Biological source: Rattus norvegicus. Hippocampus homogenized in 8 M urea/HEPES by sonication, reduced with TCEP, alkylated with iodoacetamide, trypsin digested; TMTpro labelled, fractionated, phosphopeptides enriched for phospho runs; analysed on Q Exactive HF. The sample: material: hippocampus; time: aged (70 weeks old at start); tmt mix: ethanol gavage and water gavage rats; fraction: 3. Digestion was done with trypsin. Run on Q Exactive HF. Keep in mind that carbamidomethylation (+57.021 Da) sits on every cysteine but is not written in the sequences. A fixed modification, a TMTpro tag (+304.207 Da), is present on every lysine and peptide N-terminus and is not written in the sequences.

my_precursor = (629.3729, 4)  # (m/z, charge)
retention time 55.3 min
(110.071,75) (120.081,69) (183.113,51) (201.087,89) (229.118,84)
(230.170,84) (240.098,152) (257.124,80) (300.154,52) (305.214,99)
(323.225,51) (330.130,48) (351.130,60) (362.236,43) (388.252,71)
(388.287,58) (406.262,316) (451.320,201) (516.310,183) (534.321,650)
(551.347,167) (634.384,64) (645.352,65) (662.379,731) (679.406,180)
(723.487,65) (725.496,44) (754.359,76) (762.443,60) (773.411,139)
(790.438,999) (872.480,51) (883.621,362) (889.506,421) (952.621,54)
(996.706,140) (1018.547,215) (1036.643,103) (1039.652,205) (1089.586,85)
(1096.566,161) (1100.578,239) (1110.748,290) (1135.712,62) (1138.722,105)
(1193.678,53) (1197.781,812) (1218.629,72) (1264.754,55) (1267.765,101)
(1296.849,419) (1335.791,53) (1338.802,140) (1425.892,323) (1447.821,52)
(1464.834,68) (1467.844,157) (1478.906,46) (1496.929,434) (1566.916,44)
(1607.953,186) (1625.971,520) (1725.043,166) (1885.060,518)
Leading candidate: TQQQVEAEVSNIKK
Probability: 0.99
Alternatives: none
Molecular formula: C91[13C]21H191N23[15N]6O34
Calculated mass: 2513.4635 Da
Error: -0.4 ppm
Intensity explained: 71%
Source protein: COP9 (Constitutive photomorphogenic) homolog, subunit 7b (Arabidopsis thaliana) (Predicted), isoform CRA_b (Cops7b, A6JWJ3)
Protein positions: 263-276
Taxon: Rattus norvegicus
Measured neutral mass: 2513.462 Da
Peak labels:
- 451.320: y1
- 883.621: y2
- 996.706: y3
- 1110.748: y4
- 1197.781: y5
- 1296.849: y6
- 1425.892: y7
- 1496.929: y8
- 1625.971: y9
- 1725.043: y10
- 406.262: b1
- 534.321: b2
- 662.379: b3
- 790.438: b4
- 889.506: b5
- 1018.547: b6
- 1089.586: b7
- 1218.629: b8
- 1478.906: y8-H2O
- 1607.953: y9-H2O
- 516.310: b2-H2O
- 645.352: b3-NH3
- 773.411: b4-NH3
- 872.480: b5-NH3
- 634.384: a3
- 762.443: a4
- 201.087: EA internal
- 229.118: VE internal
- 257.124: QQ internal
- 300.154: VEA internal
- 330.130: EAE internal
- 305.214: cleaved tag